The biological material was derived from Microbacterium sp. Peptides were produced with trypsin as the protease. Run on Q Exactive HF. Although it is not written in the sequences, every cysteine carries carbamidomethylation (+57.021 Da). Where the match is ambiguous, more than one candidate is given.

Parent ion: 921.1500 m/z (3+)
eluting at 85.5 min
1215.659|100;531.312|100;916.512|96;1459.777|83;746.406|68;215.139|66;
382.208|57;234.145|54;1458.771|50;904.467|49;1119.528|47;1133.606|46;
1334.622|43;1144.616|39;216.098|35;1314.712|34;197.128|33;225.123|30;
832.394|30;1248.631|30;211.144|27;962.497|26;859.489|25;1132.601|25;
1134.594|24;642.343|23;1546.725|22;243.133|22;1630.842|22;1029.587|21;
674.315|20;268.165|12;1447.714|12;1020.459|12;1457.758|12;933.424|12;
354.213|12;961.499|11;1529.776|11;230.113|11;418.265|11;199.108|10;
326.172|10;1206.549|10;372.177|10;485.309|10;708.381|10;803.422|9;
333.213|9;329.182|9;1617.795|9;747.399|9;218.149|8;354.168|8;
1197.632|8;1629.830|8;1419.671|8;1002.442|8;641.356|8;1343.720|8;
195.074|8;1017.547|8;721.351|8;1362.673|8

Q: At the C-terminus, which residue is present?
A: Lysine, symbol K.

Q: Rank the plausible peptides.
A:
1. RTTEGETGTSVSQIVADLGISQPTVSK (confidence 0.99)

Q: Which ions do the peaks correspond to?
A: 1215.659 y_12, 531.312 y_5, 916.512 y_9, 746.406 y_7, 234.145 y_2, 1119.528 b_11, 1334.622 b_13, 1144.616 y_11, 216.098 internal-SQ, 1314.712 y_13, 832.394 b_8, 859.489 y_8, 642.343 y_6-NH3, 1029.587 y_10, 674.315 b_6, 1447.714 b_14, 1020.459 b_10, 933.424 b_9, 199.108 internal-PT, 1206.549 b_12, 333.213 y_3, 329.182 internal-SQI, 1617.795 b_16, 1197.632 y_12-H2O, 1002.442 b_10-H2O, 641.356 y_6-H2O

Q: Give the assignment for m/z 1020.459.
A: That's b_10 at m/z 1020.459, in other words the first 10 residues (RTTEGETGTS), charge 1+.